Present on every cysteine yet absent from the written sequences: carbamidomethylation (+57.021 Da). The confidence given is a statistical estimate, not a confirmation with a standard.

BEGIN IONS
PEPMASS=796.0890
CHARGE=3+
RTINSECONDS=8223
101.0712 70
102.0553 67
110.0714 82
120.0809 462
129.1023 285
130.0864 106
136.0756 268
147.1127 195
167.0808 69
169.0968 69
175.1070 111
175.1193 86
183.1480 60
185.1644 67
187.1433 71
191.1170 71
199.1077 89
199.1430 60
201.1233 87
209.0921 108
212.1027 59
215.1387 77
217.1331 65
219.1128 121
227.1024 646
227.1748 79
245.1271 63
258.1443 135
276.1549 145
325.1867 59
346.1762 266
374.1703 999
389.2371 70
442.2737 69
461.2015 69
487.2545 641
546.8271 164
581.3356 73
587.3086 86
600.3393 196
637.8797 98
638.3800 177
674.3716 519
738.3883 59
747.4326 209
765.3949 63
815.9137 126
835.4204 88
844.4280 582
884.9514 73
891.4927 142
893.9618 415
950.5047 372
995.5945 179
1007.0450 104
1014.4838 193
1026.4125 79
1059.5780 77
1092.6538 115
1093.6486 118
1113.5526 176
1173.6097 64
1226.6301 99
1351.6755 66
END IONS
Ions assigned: 101.0712 imm Q | 102.0553 a1 | 120.0809 imm F | 129.1023 y1-18 | 130.0864 y1-17 | 147.1127 y1 | 187.1433 int. TI-28 | 199.1077 a2 | 209.0921 b2-18 | 215.1387 int. TI | 217.1331 int. PF-28 | 227.1024 b2 | 227.1748 int. LL | 245.1271 int. PF | 258.1443 y2-18 | 276.1549 y2 | 346.1762 a3 | 374.1703 b3 | 389.2371 y3 | 487.2545 b4 | 587.3086 y10^2+ | 600.3393 b5 | 674.3716 y6 | 765.3949 y13^2+ | 815.9137 y14^2+ | 835.4204 y15-18^2+ | 844.4280 y15^2+ | 884.9514 y16-18^2+ | 893.9618 y16^2+ | 950.5047 y17^2+ | 1007.0450 y18^2+ | 1173.6097 y10
Best candidate: [Formyl]-TPFLLVGTQIDLRDDPSTIEK, 0.85
Molecular formula: C106H172N26O36 | Theoretical neutral mass: 2385.2428 Da | Error: +1.0 ppm | Share of listed intensity explained: 68% | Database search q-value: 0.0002 | Source protein: Cell division control protein 42 homolog (Cdc42, P60766) | Taxon: Mus musculus

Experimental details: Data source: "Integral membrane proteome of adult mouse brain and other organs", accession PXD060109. The biological source of the sample is Mus musculus. Experimental condition: genotype: wild type; material: spleen; extract: integral membrane fraction (carbonate-extracted); time: adult. Digested with trypsin.